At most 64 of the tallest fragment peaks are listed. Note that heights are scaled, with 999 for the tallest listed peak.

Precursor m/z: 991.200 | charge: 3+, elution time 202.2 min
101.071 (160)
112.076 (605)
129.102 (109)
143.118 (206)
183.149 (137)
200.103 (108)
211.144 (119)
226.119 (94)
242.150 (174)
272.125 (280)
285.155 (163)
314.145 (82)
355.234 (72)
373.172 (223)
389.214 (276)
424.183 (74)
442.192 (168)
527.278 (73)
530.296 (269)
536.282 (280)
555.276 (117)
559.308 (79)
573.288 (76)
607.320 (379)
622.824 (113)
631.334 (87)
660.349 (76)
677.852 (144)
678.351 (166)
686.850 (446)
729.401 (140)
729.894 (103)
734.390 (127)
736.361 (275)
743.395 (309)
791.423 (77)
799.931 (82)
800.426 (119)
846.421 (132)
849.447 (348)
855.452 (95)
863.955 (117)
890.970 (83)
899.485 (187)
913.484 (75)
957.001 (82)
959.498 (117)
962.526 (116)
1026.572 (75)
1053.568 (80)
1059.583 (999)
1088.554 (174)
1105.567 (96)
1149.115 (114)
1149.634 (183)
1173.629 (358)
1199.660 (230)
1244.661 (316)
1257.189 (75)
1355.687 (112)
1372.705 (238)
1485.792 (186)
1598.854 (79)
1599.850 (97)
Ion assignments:
- 389.214: y4
- 536.282: y5 +F
- 607.320: y6 +A
- 736.361: y7 +E
- 849.447: y8 +L
- 962.526: y9 +I
- 1059.583: y10 +P
- 530.296: y10++
- 1173.629: y11 +N
- 1244.661: y12 +A
- 622.824: y12++
- 1372.705: y13 +Q
- 1485.792: y14 +L
- 743.395: y14++
- 1599.850: b14
- 800.426: b14++
- 957.001: b17++ +QAN
- 129.102: y1-H2O
- 677.852: y13-H2O++
- 734.390: y14-H2O++
- 1355.687: b12-H2O
- 678.351: b12-H2O++
- 791.423: b14-H2O++
- 855.452: b15-H2O++
- 890.970: b16-H2O++
- 1053.568: b19-NH3++
- 183.149: internal-PI-CO
- 200.103: internal-QA
- 211.144: internal-PI
- 242.150: internal-QL
- 314.145: internal-QAN
- 355.234: internal-QLL
- 101.071: Q immonium
Suggested sequence: [+43.0058]-KDTSITGELEKQLLQANPILEAFGNAK
Posterior probability: 55%
Close rivals: KDTSITGELEK[+43.0058]QLLQANPILEAFGNAK, 30%; K[+43.0058]DTSITGELEKQLLQANPILEAFGNAK, 5%
Protein's organism: Homo sapiens
Measured neutral mass: 2970.578 Da

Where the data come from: Derived from Homo sapiens. Experimental condition: material: prostate tissue, FFPE radical prostatectomy; method: Super-SILAC spike-in standard, Q Exactive; extract: whole cell protein extract, FASP digest, SAX fractionation. Digestion of the proteins employed trypsin. The peptide ions were fragmented by HCD.